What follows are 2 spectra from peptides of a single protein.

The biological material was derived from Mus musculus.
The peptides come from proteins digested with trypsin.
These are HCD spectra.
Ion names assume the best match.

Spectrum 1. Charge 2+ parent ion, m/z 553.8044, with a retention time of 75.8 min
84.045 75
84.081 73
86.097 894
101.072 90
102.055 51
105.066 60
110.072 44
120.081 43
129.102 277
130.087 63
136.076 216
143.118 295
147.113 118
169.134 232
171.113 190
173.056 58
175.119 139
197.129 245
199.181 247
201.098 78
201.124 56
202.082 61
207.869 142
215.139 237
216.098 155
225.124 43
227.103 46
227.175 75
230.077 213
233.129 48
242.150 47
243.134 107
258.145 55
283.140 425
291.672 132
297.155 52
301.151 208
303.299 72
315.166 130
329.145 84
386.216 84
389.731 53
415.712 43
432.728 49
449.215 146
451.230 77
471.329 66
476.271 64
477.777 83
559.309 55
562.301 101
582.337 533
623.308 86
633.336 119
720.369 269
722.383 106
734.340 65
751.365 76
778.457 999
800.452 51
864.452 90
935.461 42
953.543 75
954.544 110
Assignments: 175.119 y1 +R, 386.216 y3 +PN, 582.337 y5 +PV, 291.672 y5++, 778.457 y7 +PV, 389.731 y7++, 173.056 b2 +GD, 230.077 b3 +G, 329.145 b4 +V, 202.082 a3, 301.151 a4
Likeliest peptide: GDGVPVPVPNR - fairly high, 90%

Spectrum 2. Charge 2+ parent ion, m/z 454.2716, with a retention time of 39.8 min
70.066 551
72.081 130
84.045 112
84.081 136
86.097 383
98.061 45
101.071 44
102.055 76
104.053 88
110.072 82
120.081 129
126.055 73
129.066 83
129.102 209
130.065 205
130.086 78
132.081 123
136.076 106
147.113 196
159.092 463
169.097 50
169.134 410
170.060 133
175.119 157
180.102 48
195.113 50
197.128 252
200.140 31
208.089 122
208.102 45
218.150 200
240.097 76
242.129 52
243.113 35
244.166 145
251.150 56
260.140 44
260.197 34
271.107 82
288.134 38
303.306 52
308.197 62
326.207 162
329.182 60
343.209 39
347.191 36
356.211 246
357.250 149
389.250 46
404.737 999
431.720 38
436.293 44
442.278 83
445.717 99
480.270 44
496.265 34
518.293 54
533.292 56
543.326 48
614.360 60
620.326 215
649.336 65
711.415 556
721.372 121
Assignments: 175.119 y1 +R, 442.278 y4 +PVA, 543.326 y5 +T, 614.360 y6 +A, 711.415 y7 +P, 356.211 y7++, 404.737 y8++ +P, 197.128 b2 +VP, 169.134 a2, 70.066 immonium P, 72.081 immonium V
Likeliest peptide: VPPATPVAR - high, 99%

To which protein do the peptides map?
AT-rich interactive domain-containing protein 3B (Arid3b, Q9Z1N7).

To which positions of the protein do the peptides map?
VPPATPVAR (70-78), GDGVPVPVPNR (398-408).

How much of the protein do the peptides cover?
The peptides cover 20 of the 568 residues, i.e. 4%.